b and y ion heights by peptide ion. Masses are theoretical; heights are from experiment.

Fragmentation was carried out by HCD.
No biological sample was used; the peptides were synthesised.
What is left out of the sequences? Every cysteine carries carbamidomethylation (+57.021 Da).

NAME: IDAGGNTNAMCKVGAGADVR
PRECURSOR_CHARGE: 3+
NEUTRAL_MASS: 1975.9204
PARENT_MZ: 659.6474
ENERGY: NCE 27
1163.566 / 32 <y11>
1032.526 / 53 <y10>
932.425 / 798 <y19^2>
874.912 / 1000 <y18^2>
872.495 / 43 <y9>
852.377 / 53 <b18^2>
839.393 / 553 <y17^2>
810.883 / 255 <y16^2>
782.372 / 138 <y15^2>
744.400 / 96 <y8>
725.350 / 160 <y14^2>
674.827 / 106 <y13^2>
666.805 / 32 <b13^2>
645.331 / 415 <y7>
629.289 / 21 <b7>
617.805 / 74 <y12^2>
588.310 / 53 <y6>
582.287 / 74 <y11^2>
528.241 / 21 <b6>
517.273 / 223 <y5>
516.766 / 53 <y10^2>
436.751 / 43 <y9^2>
357.177 / 21 <b4>
300.155 / 106 <b3>
274.187 / 458 <y2>
229.118 / 500 <b2>
175.119 / 21 <y1>

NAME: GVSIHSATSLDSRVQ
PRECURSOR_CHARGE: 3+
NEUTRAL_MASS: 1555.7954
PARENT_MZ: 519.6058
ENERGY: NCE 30
1063.538 / 50 <y10>
840.421 / 110 <b9>
804.421 / 190 <y7>
753.389 / 50 <b8>
717.389 / 140 <y6>
705.870 / 170 <b14^2>
700.860 / 160 <y13^2>
657.344 / 60 <y12^2>
656.336 / 80 <b13^2>
652.341 / 60 <b7>
604.305 / 920 <y5>
600.802 / 110 <y11^2>
534.770 / 40 <b11^2>
494.272 / 40 <b5>
489.278 / 440 <y4>
477.256 / 30 <b10^2>
359.198 / 30 <y6^2>
246.145 / 40 <y2>
244.129 / 200 <b3>
157.097 / 100 <b2>
147.076 / 1000 <y1>

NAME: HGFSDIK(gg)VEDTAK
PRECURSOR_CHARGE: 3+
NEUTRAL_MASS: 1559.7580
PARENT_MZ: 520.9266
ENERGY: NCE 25
998.505 / 10 <b8>
904.473 / 150 <y7>
899.437 / 50 <b7>
712.357 / 40 <y12^2>
707.833 / 20 <b12^2>
683.846 / 10 <y11^2>
672.315 / 10 <b11^2>
662.336 / 1000 <y6>
657.299 / 510 <b6>
621.791 / 50 <b10^2>
610.312 / 10 <y10^2>
564.278 / 110 <b9^2>
563.267 / 450 <y5>
544.215 / 470 <b5>
509.282 / 280 <y8^2>
499.756 / 80 <b8^2>
452.740 / 420 <y7^2>
450.222 / 240 <b7^2>
434.225 / 100 <y4>
429.188 / 20 <b4>
342.156 / 20 <b3>
331.671 / 30 <y6^2>
319.198 / 90 <y3>
218.150 / 30 <y2>
195.088 / 40 <b2>
147.113 / 70 <y1>

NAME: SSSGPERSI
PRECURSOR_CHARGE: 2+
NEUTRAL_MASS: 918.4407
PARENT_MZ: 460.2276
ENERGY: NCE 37
832.416 / 70 <y8>
745.384 / 1000 <y7>
701.321 / 20 <b7>
658.352 / 1000 <y6>
601.330 / 850 <y5>
504.278 / 390 <y4>
375.235 / 260 <y3>
373.196 / 20 <y7^2>
329.680 / 90 <y6^2>
301.169 / 730 <y5^2>
219.134 / 50 <y2>
175.071 / 350 <b2>
132.102 / 50 <y1>

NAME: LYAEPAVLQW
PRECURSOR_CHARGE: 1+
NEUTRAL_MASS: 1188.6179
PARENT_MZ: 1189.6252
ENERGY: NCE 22
985.535 / 720 <b9>
913.478 / 90 <y8>
857.477 / 710 <b8>
842.441 / 130 <y7>
744.393 / 780 <b7>
713.398 / 1000 <y6>
645.324 / 120 <b6>
574.287 / 10 <b5>
545.308 / 40 <y4>
477.234 / 60 <b4>
446.240 / 30 <y3>
333.156 / 40 <y2>

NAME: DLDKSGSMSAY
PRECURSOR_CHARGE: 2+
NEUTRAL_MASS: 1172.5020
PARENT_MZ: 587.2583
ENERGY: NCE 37
992.435 / 10 <b10>
945.398 / 50 <y9>
921.398 / 30 <b9>
834.366 / 50 <b8>
830.371 / 20 <y8>
703.326 / 110 <b7>
616.294 / 40 <b6>
559.272 / 70 <b5>
472.240 / 40 <b4>
461.203 / 10 <b9^2>
344.145 / 70 <b3>
340.150 / 10 <y3>
253.118 / 230 <y2>
229.118 / 150 <b2>
182.081 / 1000 <y1>

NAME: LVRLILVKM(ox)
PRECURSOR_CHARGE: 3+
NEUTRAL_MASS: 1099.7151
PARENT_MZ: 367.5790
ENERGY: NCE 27
807.581 / 20 <b7>
732.469 / 10 <y6>
708.513 / 70 <b6>
619.385 / 40 <y5>
595.429 / 790 <b5>
506.301 / 550 <y4>
494.323 / 1000 <y8^2>
482.345 / 720 <b4>
444.789 / 340 <y7^2>
393.217 / 560 <y3>
369.261 / 320 <b3>
298.218 / 20 <b5^2>
294.148 / 760 <y2>
253.654 / 90 <y4^2>
241.676 / 90 <b4^2>
213.160 / 70 <b2>
197.112 / 10 <y3^2>
185.134 / 50 <b3^2>
166.053 / 360 <y1>

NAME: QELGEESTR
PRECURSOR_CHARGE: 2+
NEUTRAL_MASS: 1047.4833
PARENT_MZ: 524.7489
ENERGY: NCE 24
920.432 / 60 <y8>
791.389 / 560 <y7>
678.305 / 1000 <y6>
621.284 / 220 <y5>
492.241 / 570 <y4>
396.198 / 490 <y7^2>
371.193 / 120 <b3>
363.199 / 260 <y3>
339.656 / 20 <y6^2>
276.167 / 60 <y2>
258.108 / 300 <b2>
175.119 / 30 <y1>